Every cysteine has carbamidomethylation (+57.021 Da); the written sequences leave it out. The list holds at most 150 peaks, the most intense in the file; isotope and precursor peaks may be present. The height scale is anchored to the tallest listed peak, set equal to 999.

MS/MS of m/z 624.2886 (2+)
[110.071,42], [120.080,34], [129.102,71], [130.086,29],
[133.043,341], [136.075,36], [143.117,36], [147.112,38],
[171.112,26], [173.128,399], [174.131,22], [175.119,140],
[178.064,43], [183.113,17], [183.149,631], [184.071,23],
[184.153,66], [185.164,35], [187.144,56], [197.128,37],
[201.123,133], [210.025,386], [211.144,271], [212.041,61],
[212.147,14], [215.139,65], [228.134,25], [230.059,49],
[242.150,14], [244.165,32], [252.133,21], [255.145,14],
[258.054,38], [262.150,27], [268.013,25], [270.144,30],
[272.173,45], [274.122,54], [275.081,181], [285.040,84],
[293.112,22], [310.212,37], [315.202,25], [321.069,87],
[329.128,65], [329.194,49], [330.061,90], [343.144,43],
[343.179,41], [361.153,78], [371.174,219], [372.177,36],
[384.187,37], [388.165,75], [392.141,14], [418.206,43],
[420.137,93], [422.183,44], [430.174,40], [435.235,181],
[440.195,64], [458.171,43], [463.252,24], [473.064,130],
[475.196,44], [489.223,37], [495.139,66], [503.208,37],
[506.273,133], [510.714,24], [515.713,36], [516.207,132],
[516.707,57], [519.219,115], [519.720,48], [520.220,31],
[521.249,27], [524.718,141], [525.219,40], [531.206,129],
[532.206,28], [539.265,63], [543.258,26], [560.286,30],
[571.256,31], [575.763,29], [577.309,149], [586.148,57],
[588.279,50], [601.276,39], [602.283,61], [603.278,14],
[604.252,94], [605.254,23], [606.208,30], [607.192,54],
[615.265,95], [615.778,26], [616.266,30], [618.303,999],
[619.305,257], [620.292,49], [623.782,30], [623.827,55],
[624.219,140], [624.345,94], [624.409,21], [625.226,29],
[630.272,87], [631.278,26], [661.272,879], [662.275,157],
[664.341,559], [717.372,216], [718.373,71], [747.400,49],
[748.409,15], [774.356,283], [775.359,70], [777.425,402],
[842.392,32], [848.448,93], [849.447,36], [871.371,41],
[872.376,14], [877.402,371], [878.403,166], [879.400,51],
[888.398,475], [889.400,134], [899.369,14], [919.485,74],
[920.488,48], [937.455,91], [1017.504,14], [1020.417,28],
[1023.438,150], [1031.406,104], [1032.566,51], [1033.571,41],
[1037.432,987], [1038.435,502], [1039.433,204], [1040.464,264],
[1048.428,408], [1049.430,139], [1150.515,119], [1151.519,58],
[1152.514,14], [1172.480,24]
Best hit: PICCVPVCSR - high, 99%
Mods: only the fixed ones; Theoretical neutral mass: 1246.5621 Da; Intensity explained: 40%; Bonds covered: 9 of 9; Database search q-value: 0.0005; Protein match: Keratin-associated protein 10-11 (KRTAP10-11, P60412); Position in protein: 201-210; Measured neutral mass: 1246.563 Da
Peak annotations: y1 = 175.12, y2 = 262.15, y3 = 422.18, y4 = 521.25, y5 = 618.30, y6 = 717.37, y7 = 877.40, y8 = 1037.43, y8++ = 519.22, y9 = 1150.52, y9++ = 575.76, b2 = 211.14, b3 = 371.17, b4 = 531.21, b5 = 630.27, y5-NH3 = 601.28, a2 = 183.15, a3 = 343.18, a4 = 503.21, precursor-NH3++ = 615.78, internal CCV = 420.14, immonium C(cam) = 133.04, a2 M+1 = 184.15, b2 M+1 = 212.15, b3 M+1 = 372.18, y8++ M+1 = 519.72, y8++ M+2 = 520.22, b4 M+1 = 532.21, y5 M+1 = 619.31, b5 M+1 = 631.28, y6 M+1 = 718.37, y7 M+1 = 878.40, y7 M+2 = 879.40, y8 M+1 = 1038.44, y8 M+2 = 1039.43, y9 M+1 = 1151.52, y9 M+2 = 1152.51

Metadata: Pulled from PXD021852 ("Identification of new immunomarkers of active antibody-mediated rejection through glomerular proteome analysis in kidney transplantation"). The sample was obtained from Homo sapiens. Sample conditions: material: laser-microdissected glomeruli from FFPE kidney allograft biopsy. Digest: trypsin. Acquisition was done on Orbitrap Fusion Lumos.